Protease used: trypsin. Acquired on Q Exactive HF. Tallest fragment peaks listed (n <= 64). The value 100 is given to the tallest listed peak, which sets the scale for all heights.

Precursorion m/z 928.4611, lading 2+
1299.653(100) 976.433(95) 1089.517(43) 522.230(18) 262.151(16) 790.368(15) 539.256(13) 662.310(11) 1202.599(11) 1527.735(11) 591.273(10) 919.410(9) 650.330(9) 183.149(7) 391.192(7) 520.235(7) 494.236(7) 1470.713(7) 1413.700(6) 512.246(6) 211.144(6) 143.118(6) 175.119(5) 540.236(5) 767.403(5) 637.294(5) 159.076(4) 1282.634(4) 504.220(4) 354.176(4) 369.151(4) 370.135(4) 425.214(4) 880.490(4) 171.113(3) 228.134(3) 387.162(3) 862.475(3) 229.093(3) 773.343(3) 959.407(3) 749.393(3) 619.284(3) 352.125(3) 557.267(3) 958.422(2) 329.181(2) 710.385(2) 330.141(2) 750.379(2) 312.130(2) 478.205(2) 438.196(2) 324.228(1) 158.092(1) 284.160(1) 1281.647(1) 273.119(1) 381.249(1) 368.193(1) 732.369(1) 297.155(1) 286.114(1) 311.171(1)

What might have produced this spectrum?
1. GLGTGGNPLLGEQAAEESR - very high, 99%

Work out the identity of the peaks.
y1: 175.119
y2: 262.151
y3: 391.192
y4: 520.235
y5: 591.273
y6: 662.310
y7: 790.368
y8: 919.410
y9: 976.433
y10: 1089.517
y11: 1202.599
y12: 1299.653
y12^2: 650.330
y13: 1413.700
y14: 1470.713
y15: 1527.735
b2: 171.113
b3: 228.134
b4: 329.181
b7: 557.267
b9: 767.403
b10: 880.490
y1-NH3: 158.092
y7-NH3: 773.343
y9-H2O: 958.422
y9-NH3: 959.407
y12-H2O: 1281.647
y12-NH3: 1282.634
b4-H2O: 311.171
b5-H2O: 368.193
b6-H2O: 425.214
b7-H2O: 539.256
b7-NH3: 540.236
b8-NH3: 637.294
b9-H2O: 749.393
b9-NH3: 750.379
b10-H2O: 862.475
a2: 143.118
internal GT: 159.076
internal PL-CO: 183.149
internal PL: 211.144
internal GGN: 229.093
internal GTGG: 273.119
internal PLL: 324.228
internal TGGN: 330.141
internal PLLG: 381.249

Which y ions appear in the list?
y1, y2, y3, y4, y5, y6, y7, y8, y9, y10, y11, y12, y13, y14 and y15.

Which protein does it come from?
Cell division protein ftsZ (KK1_014937, A0A151SXQ4), residues 113 to 131.